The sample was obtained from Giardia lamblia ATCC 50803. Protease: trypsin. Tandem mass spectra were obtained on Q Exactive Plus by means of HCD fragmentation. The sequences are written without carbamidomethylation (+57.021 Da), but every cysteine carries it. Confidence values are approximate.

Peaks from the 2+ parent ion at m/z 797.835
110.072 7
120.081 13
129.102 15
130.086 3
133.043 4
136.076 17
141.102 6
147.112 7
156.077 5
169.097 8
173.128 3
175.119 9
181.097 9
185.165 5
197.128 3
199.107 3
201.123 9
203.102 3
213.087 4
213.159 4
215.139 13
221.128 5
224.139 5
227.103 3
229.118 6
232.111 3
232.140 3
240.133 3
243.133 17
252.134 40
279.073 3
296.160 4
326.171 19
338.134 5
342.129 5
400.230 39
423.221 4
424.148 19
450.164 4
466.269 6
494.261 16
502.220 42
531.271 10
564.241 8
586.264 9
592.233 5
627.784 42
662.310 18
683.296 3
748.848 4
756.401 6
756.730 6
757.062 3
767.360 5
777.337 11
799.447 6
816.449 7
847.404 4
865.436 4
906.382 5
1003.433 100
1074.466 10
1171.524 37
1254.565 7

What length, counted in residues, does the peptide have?
It has 14 residues.

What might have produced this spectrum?
1. IET(ph)PAPEDMMPAGR (prob. 0.99)

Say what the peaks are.
- y1, 175.119
- y2, 232.140
- y4, 400.230
- y5, 531.271
- y6, 662.310
- y7, 777.337
- y8, 906.382
- y9, 1003.433
- y9²⁺, 502.220
- y10, 1074.466
- y11, 1171.524
- y11²⁺, 586.264
- b2, 243.133
- b3, 424.148
- b5, 592.233
- y12-H3PO4, 1254.565
- y12-H3PO4²⁺, 627.784
- b3-H3PO4, 326.171
- b4-H3PO4, 423.221
- b5-H3PO4, 494.261
- a2, 215.139
- a5, 564.241
- precursor-H3PO4²⁺, 748.848
- PA-CO internal, 141.102
- PA internal, 169.097
- PE-CO internal, 199.107
- PE internal, 227.103
- T(ph)P internal, 279.073
- PED internal, 342.129

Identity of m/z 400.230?
Peak m/z 400.230 -> y4: the last 4 residues (PAGR), charge 1+.